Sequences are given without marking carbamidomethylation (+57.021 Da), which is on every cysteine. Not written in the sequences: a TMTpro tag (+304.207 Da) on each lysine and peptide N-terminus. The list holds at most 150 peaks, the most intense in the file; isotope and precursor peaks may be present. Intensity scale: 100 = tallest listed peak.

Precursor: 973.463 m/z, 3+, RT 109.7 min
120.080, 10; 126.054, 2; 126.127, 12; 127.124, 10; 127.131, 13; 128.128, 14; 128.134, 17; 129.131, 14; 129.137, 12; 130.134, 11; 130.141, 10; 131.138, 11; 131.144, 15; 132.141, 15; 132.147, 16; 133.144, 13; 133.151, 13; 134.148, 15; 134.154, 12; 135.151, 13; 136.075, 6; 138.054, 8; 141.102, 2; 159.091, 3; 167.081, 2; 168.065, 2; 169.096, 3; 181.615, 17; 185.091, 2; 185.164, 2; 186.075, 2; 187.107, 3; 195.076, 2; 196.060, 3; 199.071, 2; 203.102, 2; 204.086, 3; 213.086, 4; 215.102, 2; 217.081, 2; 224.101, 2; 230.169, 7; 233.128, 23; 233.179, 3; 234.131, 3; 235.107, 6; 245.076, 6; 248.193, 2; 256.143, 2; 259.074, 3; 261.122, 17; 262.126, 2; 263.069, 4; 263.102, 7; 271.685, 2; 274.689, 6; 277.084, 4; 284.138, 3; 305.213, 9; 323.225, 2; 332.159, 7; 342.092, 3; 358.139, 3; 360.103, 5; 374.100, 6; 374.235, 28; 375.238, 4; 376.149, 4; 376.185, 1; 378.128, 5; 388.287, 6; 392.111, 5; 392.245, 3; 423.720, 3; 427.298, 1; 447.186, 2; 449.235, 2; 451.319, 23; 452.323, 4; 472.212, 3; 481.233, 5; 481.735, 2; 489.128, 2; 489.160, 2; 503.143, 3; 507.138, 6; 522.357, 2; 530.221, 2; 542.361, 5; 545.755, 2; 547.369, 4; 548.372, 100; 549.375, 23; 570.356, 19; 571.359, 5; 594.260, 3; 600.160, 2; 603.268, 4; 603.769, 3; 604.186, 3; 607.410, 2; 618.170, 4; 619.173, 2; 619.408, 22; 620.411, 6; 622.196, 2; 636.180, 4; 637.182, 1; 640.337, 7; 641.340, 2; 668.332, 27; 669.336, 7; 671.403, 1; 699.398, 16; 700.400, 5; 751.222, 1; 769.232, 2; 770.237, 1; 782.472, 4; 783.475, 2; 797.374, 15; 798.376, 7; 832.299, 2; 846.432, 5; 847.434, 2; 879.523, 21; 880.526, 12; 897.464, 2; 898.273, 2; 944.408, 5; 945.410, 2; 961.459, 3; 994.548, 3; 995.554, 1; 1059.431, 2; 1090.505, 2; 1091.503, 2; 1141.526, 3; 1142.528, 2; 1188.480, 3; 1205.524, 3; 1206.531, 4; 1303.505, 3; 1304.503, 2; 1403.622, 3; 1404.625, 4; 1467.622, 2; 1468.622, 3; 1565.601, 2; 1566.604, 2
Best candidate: S[Phospho]PVEM[Oxidation]DEDFDVIFDPYAPK (near certain)
Modifications: phosphorylation on S1 and oxidation on M5
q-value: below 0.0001
Protein match: Supervillin (SVIL, O95425)
Position in protein: 1322-1340
Taxon: Homo sapiens
Order taken from the database: P2-V3, F9-D10, V11-F13
Matched peaks:
  451.319 y1
  548.372 y2
  274.689 y2(2+)
  619.408 y3
  782.472 y4
  879.523 y5
  994.548 y6
  472.212 b1
  668.332 b3
  797.374 b4
  944.408 b5
  1059.431 b6
  1188.480 b7
  1303.505 b8
  1565.601 b10
  570.356 b3-H3PO4
  699.398 b4-H3PO4
  846.432 b5-H3PO4
  961.459 b6-H3PO4
  1090.505 b7-H3PO4
  1205.524 b8-H3PO4
  1467.622 b10-H3PO4
  640.337 a3
  141.102 int AP-CO
  169.096 int AP
  185.091 int DP-CO
  187.107 int DV-CO
  213.086 int DP
  215.102 int DV
  217.081 int DE-CO
  233.128 int PY-CO
  235.107 int YA
  245.076 int DE
  259.074 int EM[Oxidation]-H2O
  261.122 int PY
  263.069 int M[Oxidation]D
  263.102 int DF
  277.084 int EM[Oxidation]
  332.159 int PYA
  342.092 int DED-H2O
  360.103 int DED
  374.100 int EM[Oxidation]D-H2O
  376.149 int DPY
  376.185 int IFD
  378.128 int DFD
  392.111 int EM[Oxidation]D
  447.186 int DPYA
  507.138 int M[Oxidation]DED
  120.080 Imm-F
  136.075 Imm-Y
  305.213 cleaved tag
  126.127 reporter ion
  127.124 reporter ion
  127.131 reporter ion
  128.128 reporter ion
  128.134 reporter ion
  129.131 reporter ion
  129.137 reporter ion
  130.134 reporter ion
  130.141 reporter ion
  131.138 reporter ion
  131.144 reporter ion
  132.141 reporter ion
  132.147 reporter ion
  133.144 reporter ion
  133.151 reporter ion
  134.148 reporter ion
  134.154 reporter ion
  135.151 reporter ion
  234.131 int PY-CO 13C
  262.126 int PY 13C
  452.323 y1 13C
  549.375 y2 13C
  571.359 b3-H3PO4 13C
  620.411 y3 13C
  641.340 a3 13C
  669.336 b3 13C
  700.400 b4-H3PO4 13C
  783.475 y4 13C
  798.376 b4 13C
  847.434 b5-H3PO4 13C
  880.526 y5 13C
  945.410 b5 13C
  995.554 y6 13C
  1091.503 b7-H3PO4 13C
  1206.531 b8-H3PO4 13C
  1304.503 b8 13C
  1468.622 b10-H3PO4 13C
  1566.604 b10 13C

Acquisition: Biological source: Homo sapiens. Sample details: strain: RPE1; material: cells; tmt mix: wild type and Cdh1 mutant, barasertib and untreated. Peptides were produced with trypsin as the protease. Run on Orbitrap Eclipse, fragmented with HCD.